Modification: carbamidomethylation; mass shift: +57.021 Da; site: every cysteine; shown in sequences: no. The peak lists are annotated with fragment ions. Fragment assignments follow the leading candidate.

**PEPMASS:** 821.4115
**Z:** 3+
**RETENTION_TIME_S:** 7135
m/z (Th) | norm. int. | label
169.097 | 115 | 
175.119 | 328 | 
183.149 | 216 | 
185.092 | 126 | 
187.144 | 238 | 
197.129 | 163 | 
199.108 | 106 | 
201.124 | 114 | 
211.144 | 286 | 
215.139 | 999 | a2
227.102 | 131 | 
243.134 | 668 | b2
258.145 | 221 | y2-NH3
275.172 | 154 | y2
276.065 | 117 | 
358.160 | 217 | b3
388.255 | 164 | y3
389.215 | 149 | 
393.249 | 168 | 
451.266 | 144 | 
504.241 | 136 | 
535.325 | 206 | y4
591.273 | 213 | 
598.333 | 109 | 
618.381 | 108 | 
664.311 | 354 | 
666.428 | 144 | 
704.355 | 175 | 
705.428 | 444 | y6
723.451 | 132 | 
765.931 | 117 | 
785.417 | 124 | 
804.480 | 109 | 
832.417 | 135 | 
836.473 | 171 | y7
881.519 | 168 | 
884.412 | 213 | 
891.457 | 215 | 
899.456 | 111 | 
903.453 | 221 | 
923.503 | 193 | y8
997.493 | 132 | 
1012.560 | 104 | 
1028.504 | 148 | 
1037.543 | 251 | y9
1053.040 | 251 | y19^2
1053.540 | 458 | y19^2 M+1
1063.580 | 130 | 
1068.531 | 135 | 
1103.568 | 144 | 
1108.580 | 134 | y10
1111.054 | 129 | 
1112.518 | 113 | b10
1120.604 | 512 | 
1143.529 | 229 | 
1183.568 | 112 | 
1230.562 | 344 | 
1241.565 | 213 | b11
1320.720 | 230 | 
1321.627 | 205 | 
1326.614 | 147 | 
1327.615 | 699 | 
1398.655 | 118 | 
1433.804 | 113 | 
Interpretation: LEDPEVGRDTELANSMGLFLQK
ID confidence: very high
Elemental formula: C106H172N28O37S; Error: -1.3 ppm; Cleavages seen: 12 of 21; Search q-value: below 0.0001; Protein match: Squalene synthase (fdft1, A0A8C4F7X0); Protein positions: 192-213; Taxon: Dicentrarchus labrax; Observed mass: 2461.213 Da; Order not shown by the fragments: L1-E2, P4-T10, G17-L18, Q21-K22

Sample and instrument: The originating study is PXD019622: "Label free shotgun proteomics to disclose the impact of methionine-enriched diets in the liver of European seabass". Species: Dicentrarchus labrax. The sample: material: liver; time: 85 days of feeding. Digestion enzyme: trypsin. The instrument used was Q Exactive.